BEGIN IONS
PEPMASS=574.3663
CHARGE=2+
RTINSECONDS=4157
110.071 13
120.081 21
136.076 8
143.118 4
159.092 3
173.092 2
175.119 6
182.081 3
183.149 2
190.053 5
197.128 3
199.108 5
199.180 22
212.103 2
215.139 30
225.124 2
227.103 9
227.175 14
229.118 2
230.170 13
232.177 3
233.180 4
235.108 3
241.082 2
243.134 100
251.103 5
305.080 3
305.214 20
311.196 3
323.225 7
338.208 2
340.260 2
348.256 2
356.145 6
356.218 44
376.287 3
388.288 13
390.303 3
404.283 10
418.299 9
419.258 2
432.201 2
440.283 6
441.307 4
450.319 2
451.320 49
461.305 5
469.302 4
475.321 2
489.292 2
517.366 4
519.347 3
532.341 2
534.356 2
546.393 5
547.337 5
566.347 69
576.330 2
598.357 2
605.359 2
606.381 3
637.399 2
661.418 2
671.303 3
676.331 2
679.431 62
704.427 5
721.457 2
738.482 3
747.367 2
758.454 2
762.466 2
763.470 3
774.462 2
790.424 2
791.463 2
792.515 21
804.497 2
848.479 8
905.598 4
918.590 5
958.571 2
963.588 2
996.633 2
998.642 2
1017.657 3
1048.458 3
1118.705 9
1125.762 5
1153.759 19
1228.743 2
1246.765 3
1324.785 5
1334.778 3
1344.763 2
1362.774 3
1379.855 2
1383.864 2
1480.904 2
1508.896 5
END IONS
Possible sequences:
* ELILDIK[TMTpro]: more likely than not
Precursor neutral mass: 1146.718 Da
Peak identities:
ion	m/z
int LI-CO	199.180
a2	215.139
b2-H2O	225.124
int LI	227.175
int LD	229.118
b2	243.134
cleaved tag	305.214
b3-H2O	338.208
int LIL	340.260
b3	356.218
a4	441.307
y1	451.320
b4	469.302
y2-H2O	546.393
y3-H2O	661.418
y3	679.431
y4	792.515
y5	905.598

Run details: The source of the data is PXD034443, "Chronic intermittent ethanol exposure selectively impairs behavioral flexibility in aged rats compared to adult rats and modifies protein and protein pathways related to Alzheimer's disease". Taxon: Rattus norvegicus. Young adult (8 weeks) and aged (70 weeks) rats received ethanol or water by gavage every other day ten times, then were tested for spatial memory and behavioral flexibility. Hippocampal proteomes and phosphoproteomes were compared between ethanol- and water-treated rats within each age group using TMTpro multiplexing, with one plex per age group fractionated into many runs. Recorded for this sample: material: hippocampus; time: young adult (8 weeks old at start); tmt mix: ethanol gavage and water gavage rats; fraction: 22. Digestion enzyme: trypsin. MS instrument: Q Exactive HF.